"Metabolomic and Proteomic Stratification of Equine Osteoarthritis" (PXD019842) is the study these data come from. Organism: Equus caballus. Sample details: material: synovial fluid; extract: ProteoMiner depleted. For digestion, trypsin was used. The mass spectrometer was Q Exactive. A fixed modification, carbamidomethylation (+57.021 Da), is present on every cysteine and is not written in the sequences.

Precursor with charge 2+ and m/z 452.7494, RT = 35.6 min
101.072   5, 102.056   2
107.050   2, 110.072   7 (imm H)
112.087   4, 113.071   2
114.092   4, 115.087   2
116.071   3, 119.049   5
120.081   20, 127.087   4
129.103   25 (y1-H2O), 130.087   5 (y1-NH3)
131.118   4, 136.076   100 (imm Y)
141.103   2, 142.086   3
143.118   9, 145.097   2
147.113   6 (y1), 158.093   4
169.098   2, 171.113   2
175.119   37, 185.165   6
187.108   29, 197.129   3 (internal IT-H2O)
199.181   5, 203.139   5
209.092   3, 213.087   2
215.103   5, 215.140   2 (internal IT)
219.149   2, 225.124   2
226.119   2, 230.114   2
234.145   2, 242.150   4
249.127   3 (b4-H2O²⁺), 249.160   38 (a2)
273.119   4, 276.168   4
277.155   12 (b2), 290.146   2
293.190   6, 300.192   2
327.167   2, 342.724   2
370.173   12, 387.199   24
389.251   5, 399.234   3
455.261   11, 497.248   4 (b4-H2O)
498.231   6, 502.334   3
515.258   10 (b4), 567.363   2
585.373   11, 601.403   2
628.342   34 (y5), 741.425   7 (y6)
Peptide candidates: {"YITHDKK": "medium, 75%"}
Precursor neutral mass: 903.484 Da